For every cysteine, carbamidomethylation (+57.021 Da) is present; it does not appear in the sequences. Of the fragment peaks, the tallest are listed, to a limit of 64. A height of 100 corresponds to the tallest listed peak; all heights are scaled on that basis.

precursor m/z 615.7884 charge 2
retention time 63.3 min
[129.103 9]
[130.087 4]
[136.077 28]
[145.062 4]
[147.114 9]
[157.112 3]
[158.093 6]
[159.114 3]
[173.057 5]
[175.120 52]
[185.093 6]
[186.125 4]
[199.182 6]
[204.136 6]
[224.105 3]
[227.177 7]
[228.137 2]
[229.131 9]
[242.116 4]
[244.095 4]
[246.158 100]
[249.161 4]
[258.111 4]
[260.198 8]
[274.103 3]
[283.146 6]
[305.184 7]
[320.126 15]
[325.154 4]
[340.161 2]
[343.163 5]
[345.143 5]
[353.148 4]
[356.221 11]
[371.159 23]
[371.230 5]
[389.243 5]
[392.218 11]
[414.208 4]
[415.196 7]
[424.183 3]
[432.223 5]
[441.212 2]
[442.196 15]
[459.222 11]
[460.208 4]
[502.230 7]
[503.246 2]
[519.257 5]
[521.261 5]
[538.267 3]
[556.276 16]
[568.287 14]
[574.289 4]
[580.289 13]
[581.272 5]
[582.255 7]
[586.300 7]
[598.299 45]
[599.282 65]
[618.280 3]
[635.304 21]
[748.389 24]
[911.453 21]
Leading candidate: DGFYLDTNTGK
Estimated confidence: confident, 99%
Modified residues: none; Formula: C54H79N13O20; Precursor mass error: +4.7 ppm; Explained intensity: 23%; Cleavages seen: 7 of 10; Protein: Zonadhesin-like (A0A8R2R4Q9); Residues: 3139-3149; Neutral mass: 1229.562 Da
Peak annotations:
129.103,y1-H2O
130.087,y1-NH3
136.077,Y immonium
145.062,a2
147.114,y1
173.057,b2
186.125,y2-H2O
204.136,y2
305.184,y3
320.126,b3
503.246,y5-NH3
618.280,y6-NH3
635.304,y6
748.389,y7
911.453,y8

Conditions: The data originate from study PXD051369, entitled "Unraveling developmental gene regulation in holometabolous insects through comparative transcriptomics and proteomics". In terms of species, the sample is from Bombyx mori. The sample: material: whole animal; time: egg, freshly laid (white); stage: egg. Protease: trypsin. Data were collected with HCD fragmentation on Orbitrap Exploris 480.